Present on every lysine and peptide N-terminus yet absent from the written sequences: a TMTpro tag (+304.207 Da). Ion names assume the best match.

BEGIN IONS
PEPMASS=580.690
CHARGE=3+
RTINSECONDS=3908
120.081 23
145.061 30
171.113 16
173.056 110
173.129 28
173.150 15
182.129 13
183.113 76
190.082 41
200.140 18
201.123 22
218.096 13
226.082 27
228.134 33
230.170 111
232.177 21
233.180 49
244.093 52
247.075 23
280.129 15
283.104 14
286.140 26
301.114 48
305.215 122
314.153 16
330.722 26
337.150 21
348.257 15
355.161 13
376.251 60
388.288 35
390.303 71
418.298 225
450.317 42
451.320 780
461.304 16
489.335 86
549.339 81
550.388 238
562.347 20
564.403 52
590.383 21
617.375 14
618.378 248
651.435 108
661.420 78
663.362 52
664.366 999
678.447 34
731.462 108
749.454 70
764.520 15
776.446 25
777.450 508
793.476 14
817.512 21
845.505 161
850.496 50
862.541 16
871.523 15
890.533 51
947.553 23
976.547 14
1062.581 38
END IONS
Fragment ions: [(451.320, "y1"), (564.403, "y2"), (651.435, "y3"), (764.520, "y4"), (376.251, "b1"), (489.335, "b2"), (618.378, "b3"), (731.462, "b4"), (845.505, "b5"), (976.547, "b6"), (348.257, "a1"), (590.383, "a3"), (817.512, "a5"), (305.215, "cleaved tag")]
Candidate: ALELNMLSLK
Confidence: confident, 99%
Competing matches: -
Mods: only the fixed ones; Formula: C66[13C]14H140N14[15N]4O21S; Explained intensity: 33%; Protein match: Phosphoserine aminotransferase (PSAT1, Q9Y617); Species: Homo sapiens; Measured neutral mass: 1739.048 Da; Residues the ladder does not order: none

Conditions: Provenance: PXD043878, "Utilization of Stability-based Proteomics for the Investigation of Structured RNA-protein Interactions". Biological source: Homo sapiens. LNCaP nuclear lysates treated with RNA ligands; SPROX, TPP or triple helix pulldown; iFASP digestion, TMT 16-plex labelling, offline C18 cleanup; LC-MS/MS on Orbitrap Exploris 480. Conditions of this sample: strain: LNCaP; material: nuclear lysate. The proteins had been digested by trypsin. Spectra were acquired by HCD fragmentation; the instrument was Orbitrap Exploris 480.